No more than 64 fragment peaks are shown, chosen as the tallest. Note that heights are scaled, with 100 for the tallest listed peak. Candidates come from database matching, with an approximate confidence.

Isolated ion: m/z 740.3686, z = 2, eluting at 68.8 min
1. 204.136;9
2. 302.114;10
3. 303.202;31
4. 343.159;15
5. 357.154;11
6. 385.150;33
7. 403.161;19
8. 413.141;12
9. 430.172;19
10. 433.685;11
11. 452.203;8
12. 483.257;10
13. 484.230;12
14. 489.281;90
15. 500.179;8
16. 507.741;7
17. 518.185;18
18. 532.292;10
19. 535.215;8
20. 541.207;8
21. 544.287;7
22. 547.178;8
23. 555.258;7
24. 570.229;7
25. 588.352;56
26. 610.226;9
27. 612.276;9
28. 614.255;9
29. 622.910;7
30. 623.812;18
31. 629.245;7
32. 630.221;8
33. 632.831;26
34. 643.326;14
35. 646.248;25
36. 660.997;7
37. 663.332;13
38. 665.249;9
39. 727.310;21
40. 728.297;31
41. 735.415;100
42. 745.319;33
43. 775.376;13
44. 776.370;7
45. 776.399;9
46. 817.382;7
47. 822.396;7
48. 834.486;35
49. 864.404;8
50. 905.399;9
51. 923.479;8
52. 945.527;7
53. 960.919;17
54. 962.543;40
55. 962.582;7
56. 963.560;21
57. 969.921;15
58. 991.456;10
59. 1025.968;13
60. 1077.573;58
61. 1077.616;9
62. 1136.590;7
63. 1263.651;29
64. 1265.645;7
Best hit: DTWDQVFVWVGK
Est. probability: 0.99
Elemental formula: C71H98N16O19; Calculated monoisotopic mass: 1478.7194 Da; Termini: one end was not made by the enzyme; Order not fixed by the main ion series: D1-T2, G11-K12
Peak annotations: 204.136 is y2, 302.114 is int WD, 303.202 is y3, 343.159 is int DQV, 385.150 is b3-H2O, 403.161 is b3, 430.172 is int WDQ, 489.281 is y4, 500.179 is b4-H2O, 518.185 is b4, 532.292 is int VFVW, 588.352 is y5, 623.812 is y10-NH3 2+, 646.248 is b5, 727.310 is b6-H2O, 728.297 is b6-NH3, 735.415 is y6, 745.319 is b6, 834.486 is y7, 945.527 is y8-NH3, 962.543 is y8, 991.456 is b8, 1077.573 is y9, 1263.651 is y10

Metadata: Origin (species): Homo sapiens. The sample: strain: FreeStyle 293-F; material: cells; treatment: vehicle (DMSO); time: 10 min. For digestion, trypsin was used.